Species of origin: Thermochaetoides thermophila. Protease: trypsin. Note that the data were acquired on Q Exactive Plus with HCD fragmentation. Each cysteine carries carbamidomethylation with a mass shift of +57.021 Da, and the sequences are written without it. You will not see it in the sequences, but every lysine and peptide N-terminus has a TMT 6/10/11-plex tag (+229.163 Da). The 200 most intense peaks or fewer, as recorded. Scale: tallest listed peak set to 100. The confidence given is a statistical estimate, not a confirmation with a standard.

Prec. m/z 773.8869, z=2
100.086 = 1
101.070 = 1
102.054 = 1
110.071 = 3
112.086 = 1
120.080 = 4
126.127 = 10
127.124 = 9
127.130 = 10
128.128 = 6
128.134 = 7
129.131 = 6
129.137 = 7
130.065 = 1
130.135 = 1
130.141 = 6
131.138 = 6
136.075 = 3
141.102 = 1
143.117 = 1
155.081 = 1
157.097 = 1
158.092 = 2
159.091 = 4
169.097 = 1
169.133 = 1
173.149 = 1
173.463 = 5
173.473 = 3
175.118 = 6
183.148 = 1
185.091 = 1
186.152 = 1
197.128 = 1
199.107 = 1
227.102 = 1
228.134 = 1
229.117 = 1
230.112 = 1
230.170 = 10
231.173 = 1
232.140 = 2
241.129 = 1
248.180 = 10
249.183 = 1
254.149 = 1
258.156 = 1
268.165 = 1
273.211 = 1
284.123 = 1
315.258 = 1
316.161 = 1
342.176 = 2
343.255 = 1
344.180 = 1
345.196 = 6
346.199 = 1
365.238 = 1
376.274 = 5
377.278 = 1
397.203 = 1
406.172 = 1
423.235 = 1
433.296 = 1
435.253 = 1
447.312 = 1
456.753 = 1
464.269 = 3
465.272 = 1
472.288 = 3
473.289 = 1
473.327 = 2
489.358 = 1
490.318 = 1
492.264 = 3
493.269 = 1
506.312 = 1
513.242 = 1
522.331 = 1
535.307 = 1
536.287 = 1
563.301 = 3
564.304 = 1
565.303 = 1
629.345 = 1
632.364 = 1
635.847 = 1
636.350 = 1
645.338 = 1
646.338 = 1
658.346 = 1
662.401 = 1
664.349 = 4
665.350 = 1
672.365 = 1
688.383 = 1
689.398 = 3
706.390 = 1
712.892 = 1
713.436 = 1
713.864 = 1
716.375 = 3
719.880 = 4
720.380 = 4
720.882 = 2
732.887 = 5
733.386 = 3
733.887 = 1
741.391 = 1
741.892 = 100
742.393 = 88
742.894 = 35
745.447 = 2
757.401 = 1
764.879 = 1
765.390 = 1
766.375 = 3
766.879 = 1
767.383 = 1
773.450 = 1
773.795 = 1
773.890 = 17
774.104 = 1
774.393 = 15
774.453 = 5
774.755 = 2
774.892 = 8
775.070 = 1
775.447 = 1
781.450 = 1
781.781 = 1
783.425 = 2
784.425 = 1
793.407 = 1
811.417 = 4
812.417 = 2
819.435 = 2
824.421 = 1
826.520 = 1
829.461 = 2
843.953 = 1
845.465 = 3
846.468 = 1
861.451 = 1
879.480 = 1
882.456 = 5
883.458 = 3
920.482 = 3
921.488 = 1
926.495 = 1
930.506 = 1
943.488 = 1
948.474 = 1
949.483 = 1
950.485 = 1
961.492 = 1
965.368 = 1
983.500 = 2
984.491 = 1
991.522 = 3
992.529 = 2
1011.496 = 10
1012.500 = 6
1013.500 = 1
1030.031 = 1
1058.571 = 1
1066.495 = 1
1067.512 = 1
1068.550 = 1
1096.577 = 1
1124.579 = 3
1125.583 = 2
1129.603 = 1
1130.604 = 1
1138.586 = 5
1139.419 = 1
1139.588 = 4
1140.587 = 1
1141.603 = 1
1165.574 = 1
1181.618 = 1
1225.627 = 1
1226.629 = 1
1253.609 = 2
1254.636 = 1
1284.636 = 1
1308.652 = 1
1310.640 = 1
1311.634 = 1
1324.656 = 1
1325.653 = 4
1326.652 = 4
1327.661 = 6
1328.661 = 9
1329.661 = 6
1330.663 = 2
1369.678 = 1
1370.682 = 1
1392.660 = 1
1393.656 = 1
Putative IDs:
  DFATFAEITM(ox)R, 0.99
Modifications: oxidation on M10
Molecular formula: C66[13C]4H108N15[15N]O21S
Calculated monoisotopic mass: 1545.7700 Da
Mass error: -7.0 ppm
Intensity explained: 69%
Backbone bonds with an ion: 10 of 10
Protein: Diphosphomevalonate decarboxylase (CTHT_0020910, G0S3G3)
Taxon: Chaetomium thermophilum
Marked peaks: y1 at 175.12 | y4 at 536.29 | b1 at 345.20 | b2 at 492.26 | b3 at 563.30 | b4 at 664.35 | b5 at 811.42 | b6 at 882.46 | b7 at 1011.50 | b8 at 1124.58 | b9 at 1225.63 | y1-NH3 at 158.09 | y2-CH4SO at 258.16 | y3-NH3 at 406.17 | y4-CH4SO at 472.29 | y6-CH4SO at 672.37 | y7-CH4SO at 819.44 | y8-CH4SO at 920.48 | y9-CH4SO at 991.52 | y10-CH4SO at 1138.59 | b5-H2O at 793.41 | a2 at 464.27 | a3 at 535.31 | a4 at 636.35 | a5 at 783.43 | a7 at 983.50 | precursor-CH4SO++ at 741.89 | precursor-H2O++ at 764.88 | precursor++ at 773.89 | immonium E at 102.05 | immonium R-NH3 at 112.09 | immonium F at 120.08 | tag ion at 230.17 | reporter ion at 126.13 | reporter ion at 127.12 | reporter ion at 127.13 | reporter ion at 128.13 | reporter ion at 128.13 | reporter ion at 129.13 | reporter ion at 129.14 | reporter ion at 130.14 | reporter ion at 130.14 | reporter ion at 131.14 | tag ion iso1 at 231.17 | b1 iso1 at 346.20 | a2 iso1 at 465.27 | y4-CH4SO iso1 at 473.29 | b2 iso1 at 493.27 | b3 iso1 at 564.30 | b4 iso1 at 665.35 | precursor-CH4SO++ iso1 at 742.39 | precursor-CH4SO++ iso2 at 742.89 | precursor++ iso1 at 774.39 | precursor++ iso2 at 774.89 | a5 iso1 at 784.43 | b5 iso1 at 812.42 | b6 iso1 at 883.46 | y8-CH4SO iso1 at 921.49 | y9-CH4SO iso1 at 992.53 | b7 iso1 at 1012.50 | b7 iso2 at 1013.50 | b8 iso1 at 1125.58 | y10-CH4SO iso1 at 1139.59 | y10-CH4SO iso2 at 1140.59 | b9 iso1 at 1226.63
Probably mixed in: QIELLGQQTAAFEATGGK (3+, m/z 774.10): y1 at 376.27 | y2 at 433.30 | y3 at 490.32 | y5 at 662.40 | b4 at 713.44 | b5 at 826.52